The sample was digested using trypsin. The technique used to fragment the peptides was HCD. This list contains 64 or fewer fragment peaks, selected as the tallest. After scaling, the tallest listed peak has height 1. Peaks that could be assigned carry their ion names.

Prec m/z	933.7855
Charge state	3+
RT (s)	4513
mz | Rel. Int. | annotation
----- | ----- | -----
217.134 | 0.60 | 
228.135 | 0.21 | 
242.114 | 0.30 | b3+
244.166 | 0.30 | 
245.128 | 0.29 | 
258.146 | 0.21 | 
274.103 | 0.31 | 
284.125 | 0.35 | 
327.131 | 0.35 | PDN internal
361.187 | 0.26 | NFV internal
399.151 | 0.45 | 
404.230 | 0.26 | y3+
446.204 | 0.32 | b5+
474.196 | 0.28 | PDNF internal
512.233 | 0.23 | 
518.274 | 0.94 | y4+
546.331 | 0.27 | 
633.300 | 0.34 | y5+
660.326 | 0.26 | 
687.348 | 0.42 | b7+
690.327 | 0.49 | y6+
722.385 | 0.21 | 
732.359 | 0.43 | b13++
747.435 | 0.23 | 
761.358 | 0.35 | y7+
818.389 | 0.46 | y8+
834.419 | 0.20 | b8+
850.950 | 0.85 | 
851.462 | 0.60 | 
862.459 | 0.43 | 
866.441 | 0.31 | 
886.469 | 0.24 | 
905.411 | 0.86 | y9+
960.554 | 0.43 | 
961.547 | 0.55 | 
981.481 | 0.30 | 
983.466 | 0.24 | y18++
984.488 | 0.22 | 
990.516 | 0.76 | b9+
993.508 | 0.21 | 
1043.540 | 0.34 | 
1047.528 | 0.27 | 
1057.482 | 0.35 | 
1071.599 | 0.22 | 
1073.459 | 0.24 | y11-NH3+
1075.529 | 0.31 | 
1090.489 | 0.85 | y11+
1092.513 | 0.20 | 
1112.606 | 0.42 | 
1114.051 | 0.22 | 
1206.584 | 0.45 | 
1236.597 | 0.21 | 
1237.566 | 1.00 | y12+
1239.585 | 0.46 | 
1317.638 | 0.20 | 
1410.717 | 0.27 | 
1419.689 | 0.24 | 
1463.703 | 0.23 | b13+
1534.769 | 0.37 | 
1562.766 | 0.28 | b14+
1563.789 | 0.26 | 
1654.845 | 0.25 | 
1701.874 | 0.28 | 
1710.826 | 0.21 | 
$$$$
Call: SGPFGQLFRPDNFVFGQSGAGN(deam)NWAK
How sure: toss-up
Other candidates: SGPFGQIFRPDNFVFGQSGAGN(deam)NWAK (long shot)
Leucine and isoleucine cannot be told apart here.